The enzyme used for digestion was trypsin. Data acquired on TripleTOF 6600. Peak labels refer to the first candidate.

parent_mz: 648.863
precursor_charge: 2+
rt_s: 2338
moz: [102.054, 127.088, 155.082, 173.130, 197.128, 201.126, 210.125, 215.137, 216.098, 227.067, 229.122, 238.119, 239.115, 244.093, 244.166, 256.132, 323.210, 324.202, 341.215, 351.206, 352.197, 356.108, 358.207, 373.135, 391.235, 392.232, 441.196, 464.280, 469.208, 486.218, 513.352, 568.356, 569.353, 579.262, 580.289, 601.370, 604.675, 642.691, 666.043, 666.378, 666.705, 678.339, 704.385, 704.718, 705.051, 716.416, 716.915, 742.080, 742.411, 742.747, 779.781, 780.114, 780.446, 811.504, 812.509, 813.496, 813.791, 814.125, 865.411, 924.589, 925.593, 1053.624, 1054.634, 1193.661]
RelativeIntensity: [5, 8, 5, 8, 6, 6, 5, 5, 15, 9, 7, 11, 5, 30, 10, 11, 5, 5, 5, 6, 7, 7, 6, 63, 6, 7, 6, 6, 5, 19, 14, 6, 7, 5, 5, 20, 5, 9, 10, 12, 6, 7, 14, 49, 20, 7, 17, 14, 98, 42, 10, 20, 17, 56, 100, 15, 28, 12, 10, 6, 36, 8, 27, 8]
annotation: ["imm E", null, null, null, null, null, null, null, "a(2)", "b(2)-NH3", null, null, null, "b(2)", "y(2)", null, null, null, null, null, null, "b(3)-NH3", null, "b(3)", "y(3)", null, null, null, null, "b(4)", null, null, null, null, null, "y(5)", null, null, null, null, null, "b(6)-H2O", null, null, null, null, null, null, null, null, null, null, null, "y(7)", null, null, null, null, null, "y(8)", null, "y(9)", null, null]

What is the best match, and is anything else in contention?
NEELPIPIFPK
Confidence in the match: very high, 99%
Alternatives: none

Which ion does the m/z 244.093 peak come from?
m/z 244.093 is due to b(2), that is, the first 2 residues (NE), charge 1+.